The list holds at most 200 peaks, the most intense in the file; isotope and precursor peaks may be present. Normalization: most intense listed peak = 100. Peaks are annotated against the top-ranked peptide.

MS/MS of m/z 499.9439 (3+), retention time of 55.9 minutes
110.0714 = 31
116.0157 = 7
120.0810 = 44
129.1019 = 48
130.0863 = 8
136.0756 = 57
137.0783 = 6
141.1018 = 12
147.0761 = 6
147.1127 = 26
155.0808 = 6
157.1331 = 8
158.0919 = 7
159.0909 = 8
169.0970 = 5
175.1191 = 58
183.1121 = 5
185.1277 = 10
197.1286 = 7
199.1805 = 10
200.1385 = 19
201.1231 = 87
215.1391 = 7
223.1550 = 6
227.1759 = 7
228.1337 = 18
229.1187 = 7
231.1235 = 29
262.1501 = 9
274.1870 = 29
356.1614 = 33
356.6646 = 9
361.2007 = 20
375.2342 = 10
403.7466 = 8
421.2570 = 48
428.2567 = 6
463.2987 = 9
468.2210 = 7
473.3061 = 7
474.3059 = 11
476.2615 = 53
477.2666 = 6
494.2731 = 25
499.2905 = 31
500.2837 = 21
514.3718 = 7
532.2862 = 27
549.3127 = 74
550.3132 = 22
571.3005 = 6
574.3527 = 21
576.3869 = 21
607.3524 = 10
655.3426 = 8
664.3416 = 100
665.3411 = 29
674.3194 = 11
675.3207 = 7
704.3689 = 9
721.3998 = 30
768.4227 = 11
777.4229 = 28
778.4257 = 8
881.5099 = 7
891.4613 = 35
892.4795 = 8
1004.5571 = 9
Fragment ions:
| m/z | ion |
|---|---|
| 110.0714 | immonium H |
| 120.0810 | immonium F |
| 158.0919 | y1-NH3 |
| 175.1191 | y1 |
| 200.1385 | internal-IN-CO |
| 201.1231 | a2 |
| 228.1337 | internal-IN |
| 229.1187 | b2 |
| 274.1870 | y2 |
| 361.2007 | b6^2+ |
| 421.2570 | y3 |
| 476.2615 | b4-H2O |
| 477.2666 | b4-H2O 13C |
| 494.2731 | b4 |
| 532.2862 | y4-NH3 |
| 549.3127 | y4 |
| 550.3132 | y4 13C |
| 571.3005 | y9^2+ |
| 607.3524 | b5 |
| 664.3416 | y5 |
| 665.3411 | y5 13C |
| 704.3689 | b6-NH3 |
| 721.3998 | b6 |
| 777.4229 | y6 |
| 778.4257 | y6 13C |
| 891.4613 | y7 |
| 1004.5571 | y8 |
Assignment: N(deam)LKHINIDQFVR [almost certain, 98%]
Share of listed intensity explained: 61%; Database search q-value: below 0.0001; From protein: Apolipoprotein B-100 (APOB, P04114); Residues: 2098-2109; Species: Homo sapiens; Precursor neutral mass: 1496.810 Da; Order taken from the database: N1-L2

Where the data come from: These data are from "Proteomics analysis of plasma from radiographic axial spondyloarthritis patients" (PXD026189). This sample is of Homo sapiens origin. Sample conditions: material: depleted plasma; treatment: adalimumab; clinical group: axial spondyloarthritis, responder. Enzyme: trypsin. Acquired on Q Exactive HF.